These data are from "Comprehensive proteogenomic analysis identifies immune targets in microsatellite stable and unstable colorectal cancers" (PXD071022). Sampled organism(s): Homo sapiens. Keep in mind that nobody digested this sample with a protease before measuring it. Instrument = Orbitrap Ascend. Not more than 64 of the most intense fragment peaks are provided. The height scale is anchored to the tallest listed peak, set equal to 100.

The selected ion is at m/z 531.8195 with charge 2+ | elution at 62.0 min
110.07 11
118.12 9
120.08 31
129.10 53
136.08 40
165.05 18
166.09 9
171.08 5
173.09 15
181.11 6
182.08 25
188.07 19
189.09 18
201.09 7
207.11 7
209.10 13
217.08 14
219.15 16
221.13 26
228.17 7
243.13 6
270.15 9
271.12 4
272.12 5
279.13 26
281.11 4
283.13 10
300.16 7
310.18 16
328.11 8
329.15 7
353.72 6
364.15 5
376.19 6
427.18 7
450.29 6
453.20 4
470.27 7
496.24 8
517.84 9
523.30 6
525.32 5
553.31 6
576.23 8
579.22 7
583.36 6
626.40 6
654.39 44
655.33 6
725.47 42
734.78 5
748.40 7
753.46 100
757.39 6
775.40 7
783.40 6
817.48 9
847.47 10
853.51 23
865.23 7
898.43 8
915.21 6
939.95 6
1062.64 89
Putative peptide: RALELAVKY
Probability: 0.99
Calculated monoisotopic mass: 1061.6233 Da
Bonds covered: 5 of 8
Protein: Intraflagellar transport protein 80 homolog (IFT80, Q9P2H3)
Measured neutral mass: 1061.624 Da
Fragment assignments: 136.08 is Imm-Y, 182.08 is y1, 310.18 is y2, 470.27 is b4, 523.30 is parent-NH3 2+, 583.36 is b5, 626.40 is a6, 654.39 is b6, 725.47 is a7, 753.46 is b7, 817.48 is y7-H2O